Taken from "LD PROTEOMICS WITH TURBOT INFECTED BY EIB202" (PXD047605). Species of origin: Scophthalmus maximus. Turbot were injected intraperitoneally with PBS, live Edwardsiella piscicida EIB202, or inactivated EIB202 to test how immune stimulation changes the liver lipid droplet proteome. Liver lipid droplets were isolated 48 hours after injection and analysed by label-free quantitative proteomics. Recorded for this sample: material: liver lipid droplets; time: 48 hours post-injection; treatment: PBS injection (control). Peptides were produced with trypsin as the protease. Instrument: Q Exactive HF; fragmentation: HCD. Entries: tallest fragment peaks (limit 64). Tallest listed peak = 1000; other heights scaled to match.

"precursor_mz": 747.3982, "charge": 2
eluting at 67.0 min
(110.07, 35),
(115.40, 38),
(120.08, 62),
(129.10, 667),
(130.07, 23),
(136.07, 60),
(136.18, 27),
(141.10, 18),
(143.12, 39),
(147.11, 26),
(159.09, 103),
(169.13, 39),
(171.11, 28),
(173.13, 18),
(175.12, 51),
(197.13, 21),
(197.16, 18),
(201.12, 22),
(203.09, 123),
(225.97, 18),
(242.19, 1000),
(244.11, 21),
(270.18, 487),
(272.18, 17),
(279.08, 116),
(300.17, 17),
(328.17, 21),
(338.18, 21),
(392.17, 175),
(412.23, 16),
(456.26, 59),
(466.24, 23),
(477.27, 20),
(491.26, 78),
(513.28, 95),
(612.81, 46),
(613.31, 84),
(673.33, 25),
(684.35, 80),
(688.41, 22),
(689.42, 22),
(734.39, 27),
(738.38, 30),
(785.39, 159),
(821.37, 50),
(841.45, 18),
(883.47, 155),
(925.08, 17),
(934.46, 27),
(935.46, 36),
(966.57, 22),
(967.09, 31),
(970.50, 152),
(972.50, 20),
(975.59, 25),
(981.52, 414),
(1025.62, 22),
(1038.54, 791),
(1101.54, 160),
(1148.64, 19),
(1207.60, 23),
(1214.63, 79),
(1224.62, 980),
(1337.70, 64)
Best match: (+57.02)-VLWGPVTAFQYR
Confidence: moderate, 75%
Observed mass: 1492.782 Da
Peaks accounted for: 120.08 (imm(F)); 129.10 (a1); 136.07 (imm(Y)); 159.09 (imm(W)); 169.13 (int(PV-28)); 173.13 (int(VT-28)); 175.12 (y1); 197.13 (int(PV)); 201.12 (int(VT)); 242.19 (a2); 244.11 (int(WG)); 270.18 (b2); 272.18 (int(LW-28)); 300.17 (int(LW)); 338.18 (y2); 456.26 (b3); 466.24 (y3); 491.26 (y8^2); 513.28 (b4); 612.81 (y10^2); 613.31 (y4); 684.35 (y5); 785.39 (y6); 981.52 (y8); 1038.54 (y9); 1207.60 (y10-17); 1224.62 (y10); 1337.70 (y11)